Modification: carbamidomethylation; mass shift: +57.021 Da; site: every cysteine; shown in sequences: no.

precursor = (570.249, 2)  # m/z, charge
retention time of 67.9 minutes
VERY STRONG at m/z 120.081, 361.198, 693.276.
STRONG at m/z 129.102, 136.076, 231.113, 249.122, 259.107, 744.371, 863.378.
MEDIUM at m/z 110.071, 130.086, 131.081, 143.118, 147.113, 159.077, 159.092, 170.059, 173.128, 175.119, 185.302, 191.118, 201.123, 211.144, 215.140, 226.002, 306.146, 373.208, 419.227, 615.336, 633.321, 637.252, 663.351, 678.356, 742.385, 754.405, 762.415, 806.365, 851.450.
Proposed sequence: EFGLGCDWR
Confidence in the match: firm
Modifications: only the fixed ones
Matched intensity: 54%
Bond coverage: 5 of 8
Neutral mass: 1138.483 Da
Interpreted peaks: 120.081 immonium F; 361.198 y2; 693.276 y5; 863.378 y7; 249.122 a2; 259.107 b2-H2O; 175.119 y1; 159.092 immonium W; 306.146 a3; 806.365 y6

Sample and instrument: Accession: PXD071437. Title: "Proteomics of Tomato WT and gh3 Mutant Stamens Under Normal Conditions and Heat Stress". The material is from Solanum lycopersicum. Sample details: strain: Micro-Tom; material: stamens from 10 mm floral buds. The proteins underwent trypsin digestion. Instrument: Q Exactive.